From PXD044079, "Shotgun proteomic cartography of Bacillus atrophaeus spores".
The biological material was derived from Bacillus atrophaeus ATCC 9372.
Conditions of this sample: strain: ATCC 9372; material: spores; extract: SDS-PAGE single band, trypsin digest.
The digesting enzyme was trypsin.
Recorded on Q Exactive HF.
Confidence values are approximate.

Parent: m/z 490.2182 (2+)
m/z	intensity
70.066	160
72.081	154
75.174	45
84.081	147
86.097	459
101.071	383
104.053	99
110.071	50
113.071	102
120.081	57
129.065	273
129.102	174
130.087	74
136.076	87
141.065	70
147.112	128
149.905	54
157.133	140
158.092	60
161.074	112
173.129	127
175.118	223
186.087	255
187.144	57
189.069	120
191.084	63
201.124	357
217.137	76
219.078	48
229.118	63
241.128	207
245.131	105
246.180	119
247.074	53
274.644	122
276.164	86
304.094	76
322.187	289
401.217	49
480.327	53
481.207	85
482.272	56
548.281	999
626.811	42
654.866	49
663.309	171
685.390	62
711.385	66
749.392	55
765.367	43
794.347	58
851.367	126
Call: GAGMDPEFR
Conf.: 99%
Competing matches: nothing close
Mods: none; Chemical formula: C41H62N12O14S; Theoretical neutral mass: 978.4229 Da; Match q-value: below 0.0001; Source protein: Arginine decarboxylase (BATR1942_05090, A0ABM5LW50); Position in protein: 31-39; Measured neutral mass: 978.422 Da; Order taken from the database: G1-A2, P6-E7
Peak assignments: [(175.118, "y1 +R"), (322.187, "y2 +F"), (548.281, "y4 +PE"), (274.644, "y4^2"), (663.309, "y5 +D"), (794.347, "y6 +M"), (851.367, "y7 +G"), (129.065, "b2 +GA"), (186.087, "b3 +G"), (101.071, "a2"), (158.092, "a3"), (481.207, "p-H2O^2"), (161.074, "int. GM-CO"), (189.069, "int. GM"), (219.078, "int. MD-CO"), (247.074, "int. MD"), (304.094, "int. GMD"), (70.066, "imm(P)"), (104.053, "imm(M)"), (120.081, "imm(F)")]